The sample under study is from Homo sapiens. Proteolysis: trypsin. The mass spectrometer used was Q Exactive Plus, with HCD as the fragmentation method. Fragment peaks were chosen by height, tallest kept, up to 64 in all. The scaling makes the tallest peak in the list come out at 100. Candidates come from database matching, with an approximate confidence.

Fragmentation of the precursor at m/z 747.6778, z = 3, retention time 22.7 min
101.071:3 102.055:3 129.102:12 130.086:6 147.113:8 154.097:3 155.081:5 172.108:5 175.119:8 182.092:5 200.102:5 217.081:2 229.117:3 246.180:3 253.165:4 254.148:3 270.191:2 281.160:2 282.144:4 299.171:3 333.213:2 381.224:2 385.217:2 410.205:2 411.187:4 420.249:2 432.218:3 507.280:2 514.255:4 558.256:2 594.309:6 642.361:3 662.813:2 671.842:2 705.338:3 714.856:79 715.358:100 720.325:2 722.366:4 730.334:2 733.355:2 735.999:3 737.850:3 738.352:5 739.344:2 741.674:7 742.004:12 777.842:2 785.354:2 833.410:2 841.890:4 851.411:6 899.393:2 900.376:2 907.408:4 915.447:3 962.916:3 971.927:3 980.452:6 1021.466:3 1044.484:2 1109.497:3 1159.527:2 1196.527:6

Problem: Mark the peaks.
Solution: 147.113 (y1); 246.180 (y2); 333.213 (y3); 420.249 (y4); 507.280 (y5); 594.309 (y6); 722.366 (y7); 851.411 (y8); 980.452 (y9); 1109.497 (y10); 1196.527 (y11); 662.813 (y12++); 720.325 (y13++); 777.842 (y14++); 841.890 (y15++); 907.408 (y16++); 971.927 (y17++); 1021.466 (y18++); 200.102 (b2); 299.171 (b3); 129.102 (y1-H2O); 130.086 (y1-NH3); 705.338 (y7-NH3); 962.916 (y17-H2O++); 182.092 (b2-H2O); 281.160 (b3-H2O); 282.144 (b3-NH3); 410.205 (b4-H2O); 411.187 (b4-NH3); 785.354 (b7-NH3); 899.393 (b8-H2O); 900.376 (b8-NH3); 558.256 (b10-NH3++); 101.071 (a1); 172.108 (a2); 741.674 (precursor-H2O+++); 742.004 (precursor-NH3+++); 102.055 (imm(E))

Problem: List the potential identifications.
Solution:
1. QAVEMKN(deam)DKSEEEQSSSSVK, 98%

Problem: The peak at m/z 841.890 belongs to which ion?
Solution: Ion y15++ is the peak at m/z 841.890: the last 15 residues (KNDKSEEEQSSSSVK), charge 2+.

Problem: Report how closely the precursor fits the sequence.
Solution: Theoretical m/z = 747.6778, thus error = +0.1 ppm.